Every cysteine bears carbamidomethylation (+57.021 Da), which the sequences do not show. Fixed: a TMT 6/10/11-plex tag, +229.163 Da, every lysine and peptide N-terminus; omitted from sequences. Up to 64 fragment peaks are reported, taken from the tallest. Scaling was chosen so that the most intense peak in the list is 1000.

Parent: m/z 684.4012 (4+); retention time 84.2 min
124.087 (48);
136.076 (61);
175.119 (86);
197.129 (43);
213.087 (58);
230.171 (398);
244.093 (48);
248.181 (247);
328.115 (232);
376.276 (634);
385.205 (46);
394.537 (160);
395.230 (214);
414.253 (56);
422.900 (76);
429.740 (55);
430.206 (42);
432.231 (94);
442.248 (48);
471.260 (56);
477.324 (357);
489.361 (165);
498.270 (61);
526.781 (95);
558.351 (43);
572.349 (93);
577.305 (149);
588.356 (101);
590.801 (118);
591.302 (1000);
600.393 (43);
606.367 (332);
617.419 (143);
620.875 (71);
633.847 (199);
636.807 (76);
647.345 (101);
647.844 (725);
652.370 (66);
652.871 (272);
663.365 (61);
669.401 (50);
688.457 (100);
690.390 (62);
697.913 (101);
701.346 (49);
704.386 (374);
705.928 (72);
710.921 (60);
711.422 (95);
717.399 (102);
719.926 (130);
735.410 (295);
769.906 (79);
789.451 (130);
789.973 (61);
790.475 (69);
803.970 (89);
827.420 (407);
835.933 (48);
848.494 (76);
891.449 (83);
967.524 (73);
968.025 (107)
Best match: KREEAAPPTPAPDDLAQLK (0.99)
Precursor error: +4.5 ppm | Matched intensity: 24% | Backbone bonds with an ion: 10 of 18 | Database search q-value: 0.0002 | Measured neutral mass: 2733.576 Da
Ion assignments:
tag ion	230.17
y1	376.28
b7+++	414.25
y2	489.36
b6++	572.35
y3-NH3	600.39
y3	617.42
b7++	620.88
b8++	669.40
y4	688.46
y11-H2O++	690.39
b9-H2O++	710.92
b9-H2O++ iso1	711.42
b9++	719.93
b11++	803.97
b14++	967.52
b14++ iso1	968.03

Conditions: Biological source: Mus musculus. Sample conditions: material: spinal cord, Triton X-100 insoluble fraction; extract: 0.5% Triton X-100 insoluble fraction. The proteins underwent trypsin digestion. Spectra were acquired on Orbitrap Fusion Lumos.